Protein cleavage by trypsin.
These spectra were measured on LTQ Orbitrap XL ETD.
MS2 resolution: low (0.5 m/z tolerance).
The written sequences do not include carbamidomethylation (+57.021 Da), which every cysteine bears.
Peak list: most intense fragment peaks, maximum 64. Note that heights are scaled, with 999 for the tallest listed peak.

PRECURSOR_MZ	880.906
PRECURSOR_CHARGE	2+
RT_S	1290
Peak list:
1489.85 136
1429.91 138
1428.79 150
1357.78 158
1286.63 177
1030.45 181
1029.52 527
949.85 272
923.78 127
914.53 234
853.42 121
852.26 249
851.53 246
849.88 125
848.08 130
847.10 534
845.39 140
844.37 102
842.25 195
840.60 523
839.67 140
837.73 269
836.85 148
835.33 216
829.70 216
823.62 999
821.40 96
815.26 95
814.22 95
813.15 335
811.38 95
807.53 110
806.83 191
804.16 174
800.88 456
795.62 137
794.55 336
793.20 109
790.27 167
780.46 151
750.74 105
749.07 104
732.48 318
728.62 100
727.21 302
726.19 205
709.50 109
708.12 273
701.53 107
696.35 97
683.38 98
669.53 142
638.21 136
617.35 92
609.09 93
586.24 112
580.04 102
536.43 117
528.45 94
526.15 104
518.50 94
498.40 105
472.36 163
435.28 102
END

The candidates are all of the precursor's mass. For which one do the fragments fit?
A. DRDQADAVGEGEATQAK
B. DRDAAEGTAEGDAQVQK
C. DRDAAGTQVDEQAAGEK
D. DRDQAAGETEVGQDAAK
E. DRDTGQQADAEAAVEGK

C, i.e. DRDAAGTQVDEQAAGEK. Ion types: b and y; matched: 7 for A, 3 for B, 13 for C, 6 for D and 6 for E.

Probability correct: 99%
Peak labels: 823.62 (y16²⁺), 1029.52 (b10), 732.48 (y7), 914.53 (b9), 1030.45 (b10 isotope), 1286.63 (b12), 1357.78 (b13 or y14-NH3), 1428.79 (b14), 1429.91 (b14 isotope), 1489.85 (y15), 586.24 (b6)